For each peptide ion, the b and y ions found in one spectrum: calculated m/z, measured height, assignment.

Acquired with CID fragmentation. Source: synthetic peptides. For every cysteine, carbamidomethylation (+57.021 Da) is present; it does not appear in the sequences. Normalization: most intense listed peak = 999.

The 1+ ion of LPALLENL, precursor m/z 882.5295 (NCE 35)
282.18 200 b3+
375.19 30 y3+
395.27 400 b4+
488.27 60 y4+
508.35 519 b5+
601.36 120 y5+
637.39 999 b6+
672.39 40 y6+
751.43 919 b7+
769.45 270 y7+

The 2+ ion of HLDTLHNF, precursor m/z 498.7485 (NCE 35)
166.09 220 y1+
234.12 40 b4++
251.15 230 b2+
280.13 150 y2+
359.19 350 b6++
366.18 70 b3+
373.68 30 y6++
416.21 739 b7++
417.19 999 y3+
467.22 190 b4+
530.27 20 y4+
580.31 120 b5+
631.32 60 y5+
717.37 300 b6+
746.35 300 y6+
831.41 100 b7+
859.43 110 y7+

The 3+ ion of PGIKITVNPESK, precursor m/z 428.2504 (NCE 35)
147.11 40 y1+
155.08 70 b2+
198.63 20 b4++
230.62 150 y4++
234.14 679 y2+
255.18 30 b5++
268.17 70 b3+
287.65 90 y5++
305.70 140 b6++
337.18 40 y6++
355.23 120 b7++
363.19 80 y3+
387.70 20 y7++
396.26 120 b4+
412.26 220 b8++
444.25 160 y8++
460.24 999 y4+
460.78 260 b9++
508.29 200 y9++
509.34 160 b5+
525.30 699 b10++
564.83 160 y10++
568.82 90 b11++
574.28 539 y5+
593.35 609 y11++
610.39 90 b6+
673.35 150 y6+
709.46 130 b7+
774.40 130 y7+
823.50 220 b8+
887.48 90 y8+

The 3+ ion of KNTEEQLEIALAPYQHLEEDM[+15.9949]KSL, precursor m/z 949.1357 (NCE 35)
344.19 21 b3+
347.23 53 y3+
473.24 42 b4+
486.74 64 b8++
490.73 11 y8++
494.26 234 y4+
543.28 117 b9++
559.26 42 y9++
578.80 266 b10++
602.28 85 b5+
609.29 96 y5+
623.29 21 y10++
635.34 181 b11++
670.86 128 b12++
704.82 42 y11++
719.38 53 b13++
730.34 96 b6+
738.33 117 y6+
753.35 755 y12++
788.87 361 y13++
800.91 96 b14++
843.42 149 b7+
845.41 170 y14++
864.94 42 b15++
867.38 149 y7+
880.93 213 y15++
933.47 159 b16++
937.47 117 y16++
972.46 298 b8+
980.46 138 y8+
990.02 181 b17++
1001.99 64 y17++
1054.54 298 b18++
1058.54 96 y18++
1085.55 244 b9+
1117.52 181 y9+
1119.06 213 b19++
1122.56 106 y19++
1156.58 425 b10+
1176.57 882 b20++
1187.09 96 y20++
1245.58 53 y10+
1250.09 372 b21++
1251.61 213 y21++
1269.67 340 b11+
1302.13 266 y22++
1314.14 117 b22++
1340.71 999 b12+
1357.65 11 b23++
1359.15 584 y23++
1408.64 42 y11+
1505.69 691 y12+
1576.73 149 y13+
1600.82 21 b14+
1689.82 32 y14+
1728.88 32 b15+
1760.85 21 y15+
1873.94 11 y16+

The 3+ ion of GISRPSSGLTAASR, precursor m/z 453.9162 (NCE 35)
171.11 125 b2+
253.14 300 y5++
262.15 100 y2+
309.68 25 y6++
333.19 599 y3+
343.19 25 b7++
371.70 75 b8++
381.71 50 y8++
404.23 599 y4+
414.25 175 b4+
425.22 50 y9++
428.24 549 b9++
478.76 849 b10++
505.27 999 y5+
514.28 524 b11++
549.80 175 b12++
593.31 50 b13++
595.32 974 y12++
685.36 50 b7+
742.38 75 b8+
855.47 150 b9+

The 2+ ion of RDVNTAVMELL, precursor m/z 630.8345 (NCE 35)
245.19 90 y2+
371.20 20 b3+
374.23 100 y3+
378.70 20 b7++
444.22 70 b8++
485.25 20 b4+
505.27 200 y4+
508.75 729 b9++
565.29 999 b10++
586.29 50 b5+
604.34 70 y5+
657.33 90 b6+
675.37 10 y6+
756.40 410 b7+
776.42 20 y7+
887.44 120 b8+
1016.48 400 b9+
1129.57 40 b10+

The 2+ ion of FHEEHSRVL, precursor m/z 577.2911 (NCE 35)
285.13 866 b2+
306.18 17 y5++
340.64 17 b5++
387.27 83 y3+
414.18 266 b3+
435.23 33 y7++
462.21 566 b7++
474.30 216 y4+
503.76 799 y8++
511.74 999 b8++
543.22 200 b4+
611.36 350 y5+
680.28 100 b5+
740.40 333 y6+
767.31 50 b6+
869.45 982 y7+

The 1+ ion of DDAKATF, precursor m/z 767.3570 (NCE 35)
231.06 20 b2+
302.10 80 b3+
430.19 330 b4+
466.27 130 y4+
501.23 849 b5+
537.30 739 y5+
602.28 999 b6+
652.33 210 y6+

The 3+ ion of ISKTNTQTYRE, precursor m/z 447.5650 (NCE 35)
148.06 48 y1+
201.12 95 b2+
215.64 32 b4++
284.64 63 y4++
304.16 32 y2+
323.18 63 b6++
348.67 63 y5++
387.21 174 b7++
399.19 95 y6++
430.27 270 b4+
437.74 127 b8++
467.22 174 y3+
544.31 48 b5+
568.27 491 y4+
570.79 460 y9++
597.32 238 b10++
614.30 999 y10++
645.36 48 b6+
696.33 63 y5+